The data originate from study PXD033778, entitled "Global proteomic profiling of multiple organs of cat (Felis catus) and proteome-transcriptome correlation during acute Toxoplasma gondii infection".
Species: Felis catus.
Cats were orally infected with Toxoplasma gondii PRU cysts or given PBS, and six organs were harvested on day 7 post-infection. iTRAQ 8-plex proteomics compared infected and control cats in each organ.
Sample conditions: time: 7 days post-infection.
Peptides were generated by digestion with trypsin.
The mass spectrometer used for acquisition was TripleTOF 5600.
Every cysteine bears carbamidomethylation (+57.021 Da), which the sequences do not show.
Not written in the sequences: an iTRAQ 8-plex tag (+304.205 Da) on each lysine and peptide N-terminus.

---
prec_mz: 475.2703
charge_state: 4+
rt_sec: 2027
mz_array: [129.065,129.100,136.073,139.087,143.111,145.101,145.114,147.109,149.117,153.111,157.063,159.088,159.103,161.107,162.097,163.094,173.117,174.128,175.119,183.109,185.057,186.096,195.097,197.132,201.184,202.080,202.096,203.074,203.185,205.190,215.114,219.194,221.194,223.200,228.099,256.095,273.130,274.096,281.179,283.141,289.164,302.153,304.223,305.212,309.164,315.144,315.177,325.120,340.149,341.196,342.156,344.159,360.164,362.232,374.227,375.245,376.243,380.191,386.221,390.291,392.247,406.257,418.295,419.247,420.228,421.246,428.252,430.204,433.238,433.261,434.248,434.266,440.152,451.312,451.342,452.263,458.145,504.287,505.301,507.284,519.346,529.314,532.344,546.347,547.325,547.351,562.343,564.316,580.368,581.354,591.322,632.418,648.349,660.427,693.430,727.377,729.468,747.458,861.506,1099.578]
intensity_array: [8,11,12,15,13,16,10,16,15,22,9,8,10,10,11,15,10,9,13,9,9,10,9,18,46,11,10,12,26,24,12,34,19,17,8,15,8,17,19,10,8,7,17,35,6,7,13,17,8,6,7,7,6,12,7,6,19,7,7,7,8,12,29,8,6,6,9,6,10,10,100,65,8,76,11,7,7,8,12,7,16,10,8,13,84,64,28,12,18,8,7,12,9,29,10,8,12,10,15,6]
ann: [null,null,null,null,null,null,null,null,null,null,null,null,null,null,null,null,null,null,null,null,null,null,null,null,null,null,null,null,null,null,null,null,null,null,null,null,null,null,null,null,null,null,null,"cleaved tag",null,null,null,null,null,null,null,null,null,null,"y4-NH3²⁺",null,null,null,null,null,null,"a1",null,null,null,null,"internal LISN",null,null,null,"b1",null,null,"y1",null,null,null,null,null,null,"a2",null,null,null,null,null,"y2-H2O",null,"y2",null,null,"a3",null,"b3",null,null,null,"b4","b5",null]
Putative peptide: ELISNASDALEK
Certainty: 99%
Other candidates: none
Modifications: only the fixed ones
Monoisotopic mass: 1897.0618 Da
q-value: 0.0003
Species: Felis catus
Observed mass: 1897.052 Da
Order not shown by the fragments: A6-L10